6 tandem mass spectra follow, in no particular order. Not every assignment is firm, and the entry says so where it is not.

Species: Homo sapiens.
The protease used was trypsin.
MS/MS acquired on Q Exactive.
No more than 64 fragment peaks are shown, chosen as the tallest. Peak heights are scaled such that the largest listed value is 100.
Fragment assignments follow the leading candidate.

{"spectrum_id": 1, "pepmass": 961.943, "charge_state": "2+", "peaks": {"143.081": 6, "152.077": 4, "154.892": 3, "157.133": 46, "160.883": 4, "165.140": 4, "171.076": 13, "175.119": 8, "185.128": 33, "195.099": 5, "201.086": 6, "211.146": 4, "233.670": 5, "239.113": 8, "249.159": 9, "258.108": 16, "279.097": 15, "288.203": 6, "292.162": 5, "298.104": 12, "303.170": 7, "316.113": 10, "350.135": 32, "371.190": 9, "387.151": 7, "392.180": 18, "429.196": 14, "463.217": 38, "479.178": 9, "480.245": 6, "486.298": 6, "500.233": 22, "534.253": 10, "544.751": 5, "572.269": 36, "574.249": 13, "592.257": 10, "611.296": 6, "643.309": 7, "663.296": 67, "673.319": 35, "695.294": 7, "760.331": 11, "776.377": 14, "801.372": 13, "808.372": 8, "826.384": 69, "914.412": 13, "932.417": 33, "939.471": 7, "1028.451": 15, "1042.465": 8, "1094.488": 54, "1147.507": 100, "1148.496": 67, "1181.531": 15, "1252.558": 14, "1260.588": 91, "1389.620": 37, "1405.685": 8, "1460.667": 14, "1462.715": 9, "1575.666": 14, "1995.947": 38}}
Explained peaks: 572.269 -> y5, 673.319 -> y6, 801.372 -> y7, 932.417 -> y8, 1147.507 -> y10, 574.249 -> y10++, 1260.588 -> y11, 1389.620 -> y12, 1460.667 -> y13, 1575.666 -> y14, 185.128 -> b2, 463.217 -> b4, 534.253 -> b5, 663.296 -> b6, 776.377 -> b7, 914.412 -> y8-H2O, 1042.465 -> y9-H2O, 157.133 -> a2, 201.086 -> int AE, 239.113 -> int TH, 279.097 -> int YD, 298.104 -> int DAE-H2O, 316.113 -> int DAE, 350.135 -> int YDA, 392.180 -> int LYD, 429.196 -> int DAEL, 479.178 -> int YDAE
Suggested sequence: ALYDAELSQMQTHISDT (99%)
Modifications: none
Chemical formula: C81H127N21O31S
Theoretical neutral mass: 1921.8728 Da
Bond coverage: 10 of 16
Residues whose order the peaks leave open: A1-L2, S8-Q9, H13-T17

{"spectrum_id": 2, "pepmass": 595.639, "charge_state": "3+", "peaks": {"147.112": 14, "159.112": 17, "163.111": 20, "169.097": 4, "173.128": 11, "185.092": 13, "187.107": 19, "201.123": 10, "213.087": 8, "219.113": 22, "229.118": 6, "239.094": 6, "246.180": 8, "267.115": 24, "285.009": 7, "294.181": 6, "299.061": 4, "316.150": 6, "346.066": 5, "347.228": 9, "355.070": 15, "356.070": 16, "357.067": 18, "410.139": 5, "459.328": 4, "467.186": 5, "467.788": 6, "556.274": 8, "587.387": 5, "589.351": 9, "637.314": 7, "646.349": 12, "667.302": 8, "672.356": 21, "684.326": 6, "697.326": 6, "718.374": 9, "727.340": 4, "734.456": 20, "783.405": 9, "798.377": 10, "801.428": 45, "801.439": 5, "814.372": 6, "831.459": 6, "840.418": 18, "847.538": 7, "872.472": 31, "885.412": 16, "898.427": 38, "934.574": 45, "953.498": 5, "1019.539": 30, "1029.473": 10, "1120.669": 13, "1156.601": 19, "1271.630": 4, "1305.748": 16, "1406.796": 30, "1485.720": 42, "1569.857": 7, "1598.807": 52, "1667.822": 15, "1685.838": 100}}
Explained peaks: 147.112 -> y1, 246.180 -> y2, 347.228 -> y3, 589.351 -> y5, 801.439 -> y7, 872.472 -> y8, 1019.539 -> y9, 1156.601 -> y10, 1271.630 -> y11, 1485.720 -> y13, 1598.807 -> y14, 1685.838 -> y15, 187.107 -> b2, 1667.822 -> y15-H2O, 169.097 -> b2-H2O, 159.112 -> a2, 316.150 -> int SLD, 467.186 -> int DVN(+0.98)H
Suggested sequence: VSLDVN(+0.98)HFAPDELTVK (95%)
Modifications: deamidation on N6
Chemical formula: C80H125N19O27
Theoretical neutral mass: 1783.8992 Da
Bond coverage: 12 of 15
Residues whose order the peaks leave open: D4-V5, P10-D11, E12-L13

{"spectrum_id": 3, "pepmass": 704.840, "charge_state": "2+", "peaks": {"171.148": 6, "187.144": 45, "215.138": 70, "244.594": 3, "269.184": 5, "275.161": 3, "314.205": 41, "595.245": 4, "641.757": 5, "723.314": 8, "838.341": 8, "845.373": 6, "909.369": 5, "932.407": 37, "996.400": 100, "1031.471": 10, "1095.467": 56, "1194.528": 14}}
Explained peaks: 595.245 -> y5, 723.314 -> y6, 838.341 -> y7, 909.369 -> y8, 996.400 -> y9, 1095.467 -> y10, 1194.528 -> y11, 215.138 -> b2, 314.205 -> b3, 845.373 -> y8-CH4SO, 932.407 -> y9-CH4SO, 1031.471 -> y10-CH4SO, 187.144 -> a2
Suggested sequence: TLVVSADQEM(+15.99)SGR (99%)
Modifications: oxidation on M10
Chemical formula: C56H97N17O23S
Theoretical neutral mass: 1407.6664 Da
Bond coverage: 7 of 12
Residues whose order the peaks leave open: T1-L2, E9-R13

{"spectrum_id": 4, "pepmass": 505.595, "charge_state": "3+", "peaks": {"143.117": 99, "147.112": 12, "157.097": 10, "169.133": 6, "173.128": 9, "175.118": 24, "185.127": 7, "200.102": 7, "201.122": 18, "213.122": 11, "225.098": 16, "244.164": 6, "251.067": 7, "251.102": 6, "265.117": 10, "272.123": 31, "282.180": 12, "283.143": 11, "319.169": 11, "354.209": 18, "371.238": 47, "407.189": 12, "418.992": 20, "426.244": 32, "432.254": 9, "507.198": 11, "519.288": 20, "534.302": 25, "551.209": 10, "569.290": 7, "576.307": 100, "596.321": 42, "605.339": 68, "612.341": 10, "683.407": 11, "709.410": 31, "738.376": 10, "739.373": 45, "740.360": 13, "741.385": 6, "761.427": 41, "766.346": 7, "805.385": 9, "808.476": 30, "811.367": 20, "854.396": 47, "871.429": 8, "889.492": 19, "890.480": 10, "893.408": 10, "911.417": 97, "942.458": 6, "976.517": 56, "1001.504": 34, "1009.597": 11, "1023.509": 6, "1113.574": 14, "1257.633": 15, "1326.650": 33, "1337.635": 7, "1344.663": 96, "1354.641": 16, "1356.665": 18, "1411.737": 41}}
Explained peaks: 175.118 -> y1, 371.238 -> y3, 534.302 -> y4, 605.339 -> y5, 761.427 -> y7, 889.492 -> y8, 976.517 -> y9, 1113.574 -> y10, 1257.633 -> y12, 1344.663 -> y13, 811.367 -> b8, 354.209 -> y3-NH3, 1326.650 -> y13-H2O, 893.408 -> b9-NH3, 143.117 -> a1
Suggested sequence: (+57.02)-LSGSHSQGVAYPVR (45%); or LSGSH(+57.02)SQGVAYPVR (20%)

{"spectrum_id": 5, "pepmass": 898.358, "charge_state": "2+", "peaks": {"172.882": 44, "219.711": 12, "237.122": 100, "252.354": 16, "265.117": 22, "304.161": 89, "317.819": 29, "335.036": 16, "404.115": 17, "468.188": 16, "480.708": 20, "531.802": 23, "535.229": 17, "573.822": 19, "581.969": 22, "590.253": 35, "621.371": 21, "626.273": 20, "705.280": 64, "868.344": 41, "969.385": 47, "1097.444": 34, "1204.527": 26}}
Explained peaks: 304.161 -> y2, 590.253 -> y5, 705.280 -> y6, 868.344 -> y7, 969.385 -> y8, 1097.444 -> y9, 265.117 -> b2, 237.122 -> a2
Suggested sequence: TYTDAM(+15.99)QTYN(+0.98)GNDER (98%)
Modifications: oxidation on M6 and deamidation on N10
Chemical formula: C72H106N20O32S
Theoretical neutral mass: 1794.7003 Da
Bond coverage: 7 of 14
Residues whose order the peaks leave open: T1-Y2, T3-M6, G11-D13, E14-R15

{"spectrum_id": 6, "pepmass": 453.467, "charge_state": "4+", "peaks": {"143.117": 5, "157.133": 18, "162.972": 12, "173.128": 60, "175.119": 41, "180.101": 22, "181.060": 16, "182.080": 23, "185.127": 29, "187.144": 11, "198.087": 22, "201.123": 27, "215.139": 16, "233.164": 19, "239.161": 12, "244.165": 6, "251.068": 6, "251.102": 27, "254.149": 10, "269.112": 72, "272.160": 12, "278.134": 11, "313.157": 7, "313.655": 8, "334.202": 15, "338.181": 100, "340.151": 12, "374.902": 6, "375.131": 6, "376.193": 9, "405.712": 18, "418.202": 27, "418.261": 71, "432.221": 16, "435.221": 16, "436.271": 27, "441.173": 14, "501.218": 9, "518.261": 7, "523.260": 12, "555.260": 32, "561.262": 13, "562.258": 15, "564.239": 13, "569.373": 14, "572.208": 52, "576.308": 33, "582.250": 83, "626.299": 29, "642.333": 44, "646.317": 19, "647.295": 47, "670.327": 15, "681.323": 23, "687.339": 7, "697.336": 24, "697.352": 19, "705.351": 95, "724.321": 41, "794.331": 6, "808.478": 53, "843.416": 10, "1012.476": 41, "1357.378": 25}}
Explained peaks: 175.119 -> y1, 418.202 -> y3, 555.260 -> y4, 278.134 -> y4++, 626.299 -> y5, 313.655 -> y5++, 697.336 -> y6, 405.712 -> y7++, 1012.476 -> y9, 523.260 -> b4, 670.327 -> b5, 501.218 -> b8++, 562.258 -> y10-H2O++, 642.333 -> a5
Suggested sequence: KH(+57.02)EAFESDLAAHQDR (30%); or (+57.02)-KHEAFESDLAAHQDR (20%); or K(+57.02)HEAFESDLAAHQDR (20%)